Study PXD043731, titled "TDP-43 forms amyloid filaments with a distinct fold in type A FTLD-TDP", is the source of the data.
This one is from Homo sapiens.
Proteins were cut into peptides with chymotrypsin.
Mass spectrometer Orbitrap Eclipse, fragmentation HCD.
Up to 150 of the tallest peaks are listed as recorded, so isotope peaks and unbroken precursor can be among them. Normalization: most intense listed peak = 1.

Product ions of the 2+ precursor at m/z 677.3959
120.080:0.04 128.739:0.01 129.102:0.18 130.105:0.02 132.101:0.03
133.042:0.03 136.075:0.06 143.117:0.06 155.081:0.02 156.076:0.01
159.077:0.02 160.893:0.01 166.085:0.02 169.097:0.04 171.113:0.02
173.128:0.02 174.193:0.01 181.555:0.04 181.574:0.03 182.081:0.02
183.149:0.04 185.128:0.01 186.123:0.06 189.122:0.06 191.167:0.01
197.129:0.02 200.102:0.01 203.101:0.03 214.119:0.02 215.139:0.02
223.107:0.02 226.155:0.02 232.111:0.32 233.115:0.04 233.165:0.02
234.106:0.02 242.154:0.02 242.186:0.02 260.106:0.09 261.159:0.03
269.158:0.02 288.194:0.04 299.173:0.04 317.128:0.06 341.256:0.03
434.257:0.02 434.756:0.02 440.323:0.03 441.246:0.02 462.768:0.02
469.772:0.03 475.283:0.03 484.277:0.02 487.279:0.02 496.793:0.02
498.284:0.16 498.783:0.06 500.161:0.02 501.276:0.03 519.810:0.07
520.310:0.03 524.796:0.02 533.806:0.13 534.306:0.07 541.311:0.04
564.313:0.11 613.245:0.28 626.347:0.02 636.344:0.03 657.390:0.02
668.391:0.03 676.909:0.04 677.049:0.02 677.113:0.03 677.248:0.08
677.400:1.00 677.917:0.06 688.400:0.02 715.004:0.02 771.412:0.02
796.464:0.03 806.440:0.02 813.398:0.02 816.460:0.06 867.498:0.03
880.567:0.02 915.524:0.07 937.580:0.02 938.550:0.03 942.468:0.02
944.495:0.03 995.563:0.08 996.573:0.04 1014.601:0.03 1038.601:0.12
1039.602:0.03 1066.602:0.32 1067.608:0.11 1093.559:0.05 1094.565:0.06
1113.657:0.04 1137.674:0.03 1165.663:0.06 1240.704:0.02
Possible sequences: {"DKTRPVVAAGAVGL": "99%"}
Mass error: -0.3 ppm | Matched intensity: 30% | Bond coverage: 9 of 13 | Source protein: Medium-chain specific acyl-CoA dehydrogenase, mitochondrial (ACADM, P11310) | Order not fixed by the main ion series: D1-R4, P5-V6
Ion assignments: 132.10 is y1, 171.11 is y2-H2O, 189.12 is y2, 200.10 is int. AAG, 288.19 is y3, 299.17 is int. VAAG, 434.26 is b8²⁺, 434.76 is b8²⁺ M+1, 469.77 is b9²⁺, 487.28 is y6, 496.79 is y11-NH3²⁺, 498.28 is b10²⁺, 498.78 is b10²⁺ M+1, 501.28 is b4, 524.80 is b11-H2O²⁺, 533.81 is b11²⁺, 534.31 is b11²⁺ M+1, 657.39 is y8, 668.39 is parent-H2O²⁺, 796.46 is b7, 867.50 is b8, 938.55 is b9, 995.56 is b10, 996.57 is b10 M+1, 1038.60 is a11, 1039.60 is a11 M+1, 1066.60 is b11, 1067.61 is b11 M+1, 1137.67 is a12, 1165.66 is b12